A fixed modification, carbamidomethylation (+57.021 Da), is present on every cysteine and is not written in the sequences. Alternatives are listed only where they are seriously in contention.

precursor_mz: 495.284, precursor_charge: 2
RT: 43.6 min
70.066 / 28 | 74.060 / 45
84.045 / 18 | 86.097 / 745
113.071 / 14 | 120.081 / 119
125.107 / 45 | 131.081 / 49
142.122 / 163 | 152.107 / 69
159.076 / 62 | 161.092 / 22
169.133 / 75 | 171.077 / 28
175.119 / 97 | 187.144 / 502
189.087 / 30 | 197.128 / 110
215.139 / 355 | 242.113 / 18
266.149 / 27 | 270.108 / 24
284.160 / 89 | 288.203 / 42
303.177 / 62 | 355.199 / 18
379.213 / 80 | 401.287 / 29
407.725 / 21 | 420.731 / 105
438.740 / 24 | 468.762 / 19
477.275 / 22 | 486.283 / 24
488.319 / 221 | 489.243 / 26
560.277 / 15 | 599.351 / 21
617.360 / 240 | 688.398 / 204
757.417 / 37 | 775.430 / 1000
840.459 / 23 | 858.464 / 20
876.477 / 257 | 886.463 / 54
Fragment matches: 775.43 (y_7); 86.10 (Imm-L/I); 187.14 (a_2); 215.14 (b_2); 876.48 (y_8); 617.36 (y_5); 488.32 (y_4); 688.40 (y_6); 197.13 (b_2-H2O); 175.12 (y_1); 284.16 (b_3-H2O); 379.21 (y_7-H2O^2+); 159.08 (internal SA); 131.08 (internal SA-CO); 74.06 (Imm-T); 288.20 (y_2); 757.42 (y_7-H2O); 189.09 (internal TS); 401.29 (y_3); 171.08 (internal TS-H2O); 438.74 (y_8^2+); 486.28 (parent-H2O^2+); 161.09 (internal TS-CO); 599.35 (y_5-H2O); 858.46 (y_8-H2O); 355.20 (b_4-H2O); 84.05 (Imm-E-H2O)
ID: LTSAESLLR (99%)
PTMs: none; Elemental formula: C42H76N12O15; Calculated monoisotopic mass: 988.5553 Da; Protein: Phycobilisome 32.1 kDa linker polypeptide, phycocyanin-associated, rod 2 (cpcC2, P73204); Taxon: Synechocystis sp.

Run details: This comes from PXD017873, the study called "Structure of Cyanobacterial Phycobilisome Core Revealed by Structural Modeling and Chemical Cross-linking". Source species: Synechocystis sp. PCC 6803 substr. GT-S. Sample conditions: treatment: BS3 chemical cross-linking. Proteins were cut into peptides with trypsin. Data were collected on Q Exactive HF.